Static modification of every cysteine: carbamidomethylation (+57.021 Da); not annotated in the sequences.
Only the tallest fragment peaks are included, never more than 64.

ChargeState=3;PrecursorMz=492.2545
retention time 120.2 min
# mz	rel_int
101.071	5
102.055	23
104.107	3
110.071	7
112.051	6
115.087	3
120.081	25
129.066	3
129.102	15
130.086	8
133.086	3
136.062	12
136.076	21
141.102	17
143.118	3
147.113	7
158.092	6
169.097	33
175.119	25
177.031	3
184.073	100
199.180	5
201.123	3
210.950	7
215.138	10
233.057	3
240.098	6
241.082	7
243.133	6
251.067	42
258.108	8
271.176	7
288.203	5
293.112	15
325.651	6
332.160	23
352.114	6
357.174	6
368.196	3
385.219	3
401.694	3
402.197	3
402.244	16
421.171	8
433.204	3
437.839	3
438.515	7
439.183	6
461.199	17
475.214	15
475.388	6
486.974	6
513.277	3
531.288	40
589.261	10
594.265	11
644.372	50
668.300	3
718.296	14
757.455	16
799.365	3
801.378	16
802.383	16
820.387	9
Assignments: {"y1": 175.12, "y2": 288.20, "y3": 402.24, "y4": 531.29, "y5": 644.37, "y6": 757.46, "b2": 169.10, "b3": 332.16, "b4": 461.20, "b5": 589.26, "b6": 718.30, "y1-NH3": 158.09, "y2-NH3": 271.18, "y3-NH3": 385.22, "y4-H2O": 513.28, "a2": 141.10, "a4": 433.20, "internal LEN": 357.17, "internal YEQ": 421.17, "Q immonium": 101.07, "E immonium": 102.06, "Y immonium": 136.08}
Proposed sequence: [+26.0157]-AAYEQELLENLR
Chance of being right: 90%
Modifications: an acetaldehyde adduct on the N-terminus; Matched intensity: 45%; Bond coverage: 10 of 11; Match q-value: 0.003; Protein: Uncharacterized protein (D9Q98_010223, A0A9D4TJV9); Location: 79-90; Organism: Chlorella vulgaris; Order not fixed by the main ion series: A1-A2

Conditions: Organism: Chlorella vulgaris. Sample conditions: material: whole cells; treatment: spark discharge; extract: pellet; time: directly processed. For digestion, trypsin was used. Acquisition: HCD on Q Exactive.